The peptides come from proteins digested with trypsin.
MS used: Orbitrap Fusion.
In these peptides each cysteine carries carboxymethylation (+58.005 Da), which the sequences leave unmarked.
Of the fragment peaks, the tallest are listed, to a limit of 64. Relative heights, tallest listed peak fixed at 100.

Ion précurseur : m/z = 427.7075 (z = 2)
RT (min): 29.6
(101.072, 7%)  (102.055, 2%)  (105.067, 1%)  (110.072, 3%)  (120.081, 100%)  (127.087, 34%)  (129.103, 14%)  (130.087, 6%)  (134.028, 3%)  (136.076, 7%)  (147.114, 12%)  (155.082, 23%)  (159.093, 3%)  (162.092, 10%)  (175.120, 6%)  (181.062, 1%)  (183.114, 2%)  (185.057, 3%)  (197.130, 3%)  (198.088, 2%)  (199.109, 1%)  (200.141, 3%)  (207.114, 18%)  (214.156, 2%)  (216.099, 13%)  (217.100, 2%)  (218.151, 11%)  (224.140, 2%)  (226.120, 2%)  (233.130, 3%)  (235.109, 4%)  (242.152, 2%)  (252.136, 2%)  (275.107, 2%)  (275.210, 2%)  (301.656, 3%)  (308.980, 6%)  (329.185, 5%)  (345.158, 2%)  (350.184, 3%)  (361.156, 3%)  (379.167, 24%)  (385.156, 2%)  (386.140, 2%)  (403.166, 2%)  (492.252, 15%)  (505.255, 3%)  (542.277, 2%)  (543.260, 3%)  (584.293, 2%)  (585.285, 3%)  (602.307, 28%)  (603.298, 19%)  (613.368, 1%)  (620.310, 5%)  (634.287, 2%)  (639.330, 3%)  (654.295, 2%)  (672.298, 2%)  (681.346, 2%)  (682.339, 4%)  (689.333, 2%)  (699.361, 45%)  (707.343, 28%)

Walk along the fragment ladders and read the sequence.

The precursor ion (m/z 427.7075, charge 2+) has a neutral mass of 853.400 Da.

The y-ion series, read from the C-terminus, with a start of 19.018 (water plus a proton):
y1 147.114: +128.096 = K
y2 218.151: +71.037 = A
y3 379.167: +161.016 = C(+58.01)
y4 492.252: +113.085 = L/I
y5 620.310: +128.058 = Q
y6 707.343: +87.033 = S
Remainder from the last y ion to MH+: 147.06 = F

The peptide assignment is FSQICAK, for which the calculated mass is 853.400 Da. Telling L from I takes more than these masses.

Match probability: 0.99
Peak labels: 101.072 = imm(Q); 120.081 = imm(F); 129.103 = y(1)-H2O; 130.087 = y(1)-NH3; 147.114 = y(1); 198.088 = int(SQ-H2O); 200.141 = y(2)-H2O; 207.114 = a(2); 214.156 = int(QI-CO); 216.099 = int(SQ); 217.100 = b(2)-H2O; 218.151 = y(2); 235.109 = b(2); 242.152 = int(QI); 275.107 = int(IC); 329.185 = int(SQI); 345.158 = b(3)-H2O; 361.156 = y(3)-H2O; 379.167 = y(3); 403.166 = int(QIC); 492.252 = y(4); 620.310 = y(5); 689.333 = y(6)-H2O; 707.343 = y(6)
Likely interfering peptide: GPPPSWGR (2+), giving 155.082 = b(2); 175.120 = y(1); 252.136 = b(3); 505.255 = y(4); 602.307 = y(5); 699.361 = y(6)